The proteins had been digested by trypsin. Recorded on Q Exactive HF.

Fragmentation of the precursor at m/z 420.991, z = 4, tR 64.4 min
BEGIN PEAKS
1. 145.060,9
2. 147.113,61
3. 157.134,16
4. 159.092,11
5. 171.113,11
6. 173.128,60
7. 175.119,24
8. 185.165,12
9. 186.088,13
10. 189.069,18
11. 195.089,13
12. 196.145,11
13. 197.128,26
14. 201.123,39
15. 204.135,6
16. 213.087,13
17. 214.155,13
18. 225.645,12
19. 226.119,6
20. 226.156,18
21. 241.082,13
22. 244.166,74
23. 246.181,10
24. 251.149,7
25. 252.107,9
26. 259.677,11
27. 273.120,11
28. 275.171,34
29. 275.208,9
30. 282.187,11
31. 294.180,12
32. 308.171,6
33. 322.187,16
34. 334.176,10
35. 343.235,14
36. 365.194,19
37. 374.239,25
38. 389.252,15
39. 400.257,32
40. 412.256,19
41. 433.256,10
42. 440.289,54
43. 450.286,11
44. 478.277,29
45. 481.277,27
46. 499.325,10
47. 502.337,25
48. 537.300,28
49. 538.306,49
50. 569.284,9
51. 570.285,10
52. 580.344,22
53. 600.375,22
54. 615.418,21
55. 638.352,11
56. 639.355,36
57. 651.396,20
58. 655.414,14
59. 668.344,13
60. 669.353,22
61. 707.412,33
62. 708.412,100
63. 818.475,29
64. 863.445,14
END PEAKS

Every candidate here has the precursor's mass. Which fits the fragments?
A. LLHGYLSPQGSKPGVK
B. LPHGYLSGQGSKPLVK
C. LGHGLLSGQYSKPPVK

LGHGLLSGQYSKPPVK, option C.

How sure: 99%
Peak assignments:
ion	m/z
y(1)	147.113
b(2)	171.113
y(2)	246.181
b(3)	308.171
y(3)	343.235
b(4)	365.194
y(4)	440.289
a(5)	450.286
b(5)	478.277
y(6)	655.414
y(7)	818.475